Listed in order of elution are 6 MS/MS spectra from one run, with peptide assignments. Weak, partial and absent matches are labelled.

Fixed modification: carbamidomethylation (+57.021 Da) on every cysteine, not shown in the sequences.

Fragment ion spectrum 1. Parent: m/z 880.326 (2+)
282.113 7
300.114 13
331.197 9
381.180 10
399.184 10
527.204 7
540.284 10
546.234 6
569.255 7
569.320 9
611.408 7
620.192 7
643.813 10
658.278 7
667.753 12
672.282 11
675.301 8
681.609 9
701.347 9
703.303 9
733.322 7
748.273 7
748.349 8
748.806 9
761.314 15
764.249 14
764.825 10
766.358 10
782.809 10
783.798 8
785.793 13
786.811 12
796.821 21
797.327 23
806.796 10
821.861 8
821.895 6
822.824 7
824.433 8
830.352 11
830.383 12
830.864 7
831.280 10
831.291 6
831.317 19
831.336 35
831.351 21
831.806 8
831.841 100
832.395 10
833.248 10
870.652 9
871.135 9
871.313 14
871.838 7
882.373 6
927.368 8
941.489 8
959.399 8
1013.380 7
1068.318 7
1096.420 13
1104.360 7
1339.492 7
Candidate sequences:
#1 S[+79.9663]PRDPDANWDS[+79.9663]PSR | low
#2 S[+79.9663]PRDPDANWDSPS[+79.9663]R | very low
Same sequence; the site is what is uncertain.
Precursor neutral mass: 1758.637 Da
Peak annotations for the first candidate:
b6 748.273
y13^2 796.821
y13^2 isotope 797.327
precursor-H3PO4^2 831.336
precursor-H2O^2 871.313
y11 1339.492

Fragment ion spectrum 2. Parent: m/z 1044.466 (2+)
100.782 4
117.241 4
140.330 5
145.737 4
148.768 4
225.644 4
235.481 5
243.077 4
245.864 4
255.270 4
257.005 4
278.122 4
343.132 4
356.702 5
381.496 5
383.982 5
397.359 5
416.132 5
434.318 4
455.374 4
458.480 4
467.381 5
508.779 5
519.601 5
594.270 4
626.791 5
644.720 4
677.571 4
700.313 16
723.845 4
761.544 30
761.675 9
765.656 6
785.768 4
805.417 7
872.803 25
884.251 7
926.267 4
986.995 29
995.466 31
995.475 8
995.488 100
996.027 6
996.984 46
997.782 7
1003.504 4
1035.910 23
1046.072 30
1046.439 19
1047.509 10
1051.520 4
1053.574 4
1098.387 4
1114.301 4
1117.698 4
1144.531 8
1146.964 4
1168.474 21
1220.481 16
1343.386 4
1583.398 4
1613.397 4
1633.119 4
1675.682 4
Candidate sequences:
#1 LS[+79.9663]PSTSGPHSHDYLPQER | very low
#2 LSPS[+79.9663]TSGPHSHDYLPQER | very low
#3 LSPSTS[+79.9663]GPHSHDYLPQER | very low
#4 LSPST[+79.9663]SGPHSHDYLPQER | very low
Same sequence; the site is what is uncertain.
Precursor neutral mass: 2086.917 Da
Peak annotations for the first candidate:
y6 805.417
precursor-H3PO4^2 995.475
y9 1144.531
b11 1168.474

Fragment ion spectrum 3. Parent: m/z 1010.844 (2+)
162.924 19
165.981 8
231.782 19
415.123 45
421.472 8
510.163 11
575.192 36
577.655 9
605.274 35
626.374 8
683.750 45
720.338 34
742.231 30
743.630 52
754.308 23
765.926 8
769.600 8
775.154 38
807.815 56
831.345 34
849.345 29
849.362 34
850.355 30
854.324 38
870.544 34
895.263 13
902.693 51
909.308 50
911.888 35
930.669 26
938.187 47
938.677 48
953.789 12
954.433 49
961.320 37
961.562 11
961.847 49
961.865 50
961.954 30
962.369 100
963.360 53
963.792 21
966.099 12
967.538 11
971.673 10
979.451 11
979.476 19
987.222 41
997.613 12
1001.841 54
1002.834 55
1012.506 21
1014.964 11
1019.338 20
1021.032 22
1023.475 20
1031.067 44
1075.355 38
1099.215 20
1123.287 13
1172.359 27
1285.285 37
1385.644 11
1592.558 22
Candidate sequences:
#1 SENEDDS[+79.9663]EWEDVDDEK | low
#2 S[+79.9663]ENEDDSEWEDVDDEK | very low
Same sequence; the site is what is uncertain.
Precursor neutral mass: 2019.673 Da
Peak annotations for the first candidate:
b5 575.192
y5 605.274
y7-H2O 831.345
y7 849.345
y7 isotope 850.355
precursor-H3PO4^2 961.847
precursor-H2O^2 1001.841
b9 1172.359
y13-H3PO4 1592.558

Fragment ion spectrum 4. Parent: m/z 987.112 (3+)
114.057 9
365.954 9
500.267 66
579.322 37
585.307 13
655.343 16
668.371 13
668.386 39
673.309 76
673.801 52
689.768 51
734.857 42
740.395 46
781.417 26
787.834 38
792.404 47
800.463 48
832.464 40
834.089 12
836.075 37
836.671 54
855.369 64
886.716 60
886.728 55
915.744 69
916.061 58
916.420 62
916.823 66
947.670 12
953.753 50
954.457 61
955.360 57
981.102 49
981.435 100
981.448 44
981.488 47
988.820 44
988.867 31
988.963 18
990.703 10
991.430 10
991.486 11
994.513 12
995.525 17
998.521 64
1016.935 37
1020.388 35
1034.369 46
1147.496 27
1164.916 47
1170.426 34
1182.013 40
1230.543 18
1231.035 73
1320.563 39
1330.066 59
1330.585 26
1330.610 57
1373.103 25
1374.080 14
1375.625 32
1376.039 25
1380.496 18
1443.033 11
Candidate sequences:
#1 TLSPTPASATAPTSQGIPTSDEES[+79.9663]T[+79.9663]PKK | very low
#2 TLSPTPASATAPTSQGIPTS[+79.9663]DEEST[+79.9663]PKK | very low
#3 TLSPTPASATAPTSQGIPTS[+79.9663]DEES[+79.9663]TPKK | very low
#4 TLSPTPASATAPTSQGIPT[+79.9663]SDEEST[+79.9663]PKK | very low
Same sequence; the site is what is uncertain.
Precursor neutral mass: 2958.314 Da
Peak annotations for the first candidate:
b5 500.267
b6-H2O 579.322
b7 668.371
y11^2 689.768
y25^3 886.728
y26^3 915.744
precursor-H3PO4^3 954.457
precursor-H2O^3 981.102
precursor-NH3^3 981.435
b11 998.521
y18^2 1016.935
y22^2 1182.013
y23^2 1230.543
y25-H2O^2 1320.563
y26^2 1373.103

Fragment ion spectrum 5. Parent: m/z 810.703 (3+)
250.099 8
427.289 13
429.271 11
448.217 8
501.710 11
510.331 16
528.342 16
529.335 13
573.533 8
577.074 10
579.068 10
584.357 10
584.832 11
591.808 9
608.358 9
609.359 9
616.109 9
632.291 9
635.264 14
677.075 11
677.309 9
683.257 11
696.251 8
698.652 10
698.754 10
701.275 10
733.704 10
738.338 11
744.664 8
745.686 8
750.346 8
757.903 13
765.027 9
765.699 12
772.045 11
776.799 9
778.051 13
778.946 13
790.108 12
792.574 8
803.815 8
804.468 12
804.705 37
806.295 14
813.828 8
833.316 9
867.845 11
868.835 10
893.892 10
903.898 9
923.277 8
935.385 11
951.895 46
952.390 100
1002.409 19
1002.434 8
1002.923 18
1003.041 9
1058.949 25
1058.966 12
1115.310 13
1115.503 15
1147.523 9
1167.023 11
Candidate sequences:
#1 VTLLTPAGATGSGGGTSGDSS[+79.9663]KGEDK | very low
#2 VTLLTPAGATGSGGGTSGDS[+79.9663]SKGEDK | very low
#3 VTLLTPAGATGSGGGTS[+79.9663]GDSSKGEDK | very low
#4 VTLLTPAGATGS[+79.9663]GGGTSGDSSKGEDK | very low
Same sequence; the site is what is uncertain.
Precursor neutral mass: 2429.087 Da
Peak annotations for the first candidate:
b4 427.289
internal TLLT 429.271
b5-H2O 510.331
b5 528.342
precursor-H3PO4^3 778.051
y17^2 803.815
precursor-H2O^3 804.705
y19^2 867.845
y21^2 951.895
y21^2 isotope 952.390
y22^2 1002.409
y23^2 1058.949
y24^2 1115.503

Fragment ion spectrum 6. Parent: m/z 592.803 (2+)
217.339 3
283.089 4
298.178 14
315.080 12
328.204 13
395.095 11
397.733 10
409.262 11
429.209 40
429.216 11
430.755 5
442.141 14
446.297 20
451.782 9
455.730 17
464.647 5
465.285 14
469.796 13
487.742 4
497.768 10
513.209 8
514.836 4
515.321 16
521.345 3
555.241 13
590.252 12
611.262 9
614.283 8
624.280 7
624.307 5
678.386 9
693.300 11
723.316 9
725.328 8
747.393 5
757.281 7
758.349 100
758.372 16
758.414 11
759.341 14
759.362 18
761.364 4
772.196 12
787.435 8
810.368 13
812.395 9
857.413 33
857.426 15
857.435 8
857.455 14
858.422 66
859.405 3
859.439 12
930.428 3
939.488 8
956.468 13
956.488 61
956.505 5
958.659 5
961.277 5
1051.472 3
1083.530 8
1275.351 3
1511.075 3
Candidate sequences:
#1 EVVVY[+79.9663]APLSK | moderate
Precursor neutral mass: 1183.591 Da
Peak annotations:
internal PLS 298.178
y7^2 429.209
internal VVY[+79.9663]A 513.209
y5 515.321
b6-H2O 723.316
y6 758.349
y7 857.413
y8 956.488

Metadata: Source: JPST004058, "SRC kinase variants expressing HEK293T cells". The material is from Homo sapiens. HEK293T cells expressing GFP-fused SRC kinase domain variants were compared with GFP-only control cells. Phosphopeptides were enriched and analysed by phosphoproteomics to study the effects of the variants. Sample details: strain: HEK293T; material: cell lysate; extract: TiO2 phosphopeptide enrichment. Proteolysis was carried out with trypsin.